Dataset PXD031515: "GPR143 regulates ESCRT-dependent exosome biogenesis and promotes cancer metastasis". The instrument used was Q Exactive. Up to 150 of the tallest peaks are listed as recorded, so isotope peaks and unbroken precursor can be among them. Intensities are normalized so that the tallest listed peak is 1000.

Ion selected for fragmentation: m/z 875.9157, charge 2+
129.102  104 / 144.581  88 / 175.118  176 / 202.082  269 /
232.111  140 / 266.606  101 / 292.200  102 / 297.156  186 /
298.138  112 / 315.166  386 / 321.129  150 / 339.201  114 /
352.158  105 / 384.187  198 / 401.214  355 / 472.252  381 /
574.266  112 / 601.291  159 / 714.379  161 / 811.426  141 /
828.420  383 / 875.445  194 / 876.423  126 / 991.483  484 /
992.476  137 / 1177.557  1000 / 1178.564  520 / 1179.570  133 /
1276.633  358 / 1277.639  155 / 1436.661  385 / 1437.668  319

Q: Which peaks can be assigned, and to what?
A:
- y1, 175.12
- y3, 401.21
- y4, 472.25
- y5, 601.29
- y6, 714.38
- y7, 828.42
- y8, 991.48
- y9, 1177.56
- y10, 1276.63
- y11, 1436.66
- b2, 202.08
- b3, 315.17
- b5, 574.27
- y3-NH3, 384.19
- b3-H2O, 297.16
- b3-NH3, 298.14
- y8 isotope, 992.48
- y9 isotope, 1178.56
- y9 2nd isotope, 1179.57
- y10 isotope, 1277.64
- y11 isotope, 1437.67

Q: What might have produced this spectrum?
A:
1. NSLC(+57.02)VWYNIEAPER, probability 99%

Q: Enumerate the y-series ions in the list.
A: y1, y3, y4, y5, y6, y7, y8, y9, y10 and y11.

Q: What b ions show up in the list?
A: b2, b3 and b5.